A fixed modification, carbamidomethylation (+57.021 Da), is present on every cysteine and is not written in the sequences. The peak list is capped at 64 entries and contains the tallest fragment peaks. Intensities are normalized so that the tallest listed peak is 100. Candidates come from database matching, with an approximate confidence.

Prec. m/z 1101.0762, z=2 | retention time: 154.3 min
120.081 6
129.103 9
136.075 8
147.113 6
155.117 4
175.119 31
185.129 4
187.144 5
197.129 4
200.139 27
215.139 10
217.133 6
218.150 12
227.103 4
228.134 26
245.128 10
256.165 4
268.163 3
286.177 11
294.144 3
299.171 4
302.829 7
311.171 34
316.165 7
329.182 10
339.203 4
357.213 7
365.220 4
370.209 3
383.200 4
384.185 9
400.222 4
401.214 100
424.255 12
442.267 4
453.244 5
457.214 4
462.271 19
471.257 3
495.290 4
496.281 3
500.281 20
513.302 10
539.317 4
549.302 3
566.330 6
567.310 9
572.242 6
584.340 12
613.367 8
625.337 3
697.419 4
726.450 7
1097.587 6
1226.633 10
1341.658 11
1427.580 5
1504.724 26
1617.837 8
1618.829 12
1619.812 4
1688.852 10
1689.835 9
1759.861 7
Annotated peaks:
y1 +R 175.119
y3 +PE 401.214
y4 +V 500.281
y5 +L 613.367
y6 +L 726.450
y9 +NQE 1097.587
y9++ 549.302
y10 +E 1226.633
y11 +D 1341.658
y12 +Y 1504.724
y14 +AI 1688.852
b2 +NI 228.134
b3 +T 329.182
b4 +L 442.267
b5 +A 513.302
b6 +A 584.340
b7 +I 697.419
y3-H2O 383.200
y3-NH3 384.185
b3-H2O 311.171
b4-H2O 424.255
b5-H2O 495.290
b5-NH3 496.281
b6-H2O 566.330
b6-NH3 567.310
a2 200.139
LA internal 185.129
IT-CO internal 187.144
VP internal 197.129
IT internal 215.139
PE internal 227.103
LAA internal 256.165
TLA-H2O internal 268.163
TLA internal 286.177
TLAA internal 357.213
imm(Y) 136.075
ID: NITLAAIYDENQELLVPER 99%
Chemical formula: C97H157N25O33
Backbone bonds with an ion: 14 of 18
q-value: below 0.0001
From protein: NADH dehydrogenase (ndh, B4EVE9)
Location: 91-109
Order not shown by the fragments: N1-I2, N11-E13, P17-E18

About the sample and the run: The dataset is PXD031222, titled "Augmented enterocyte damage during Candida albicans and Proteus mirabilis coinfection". Species in the dataset: Candida albicans and Proteus mirabilis HI4320. Sample conditions: strain: HI4320; medium: KBM cell culture medium; treatment: none (unconditioned medium); time: 5 h. Peptides were produced with trypsin as the protease. Instrument for these spectra: Q Exactive HF.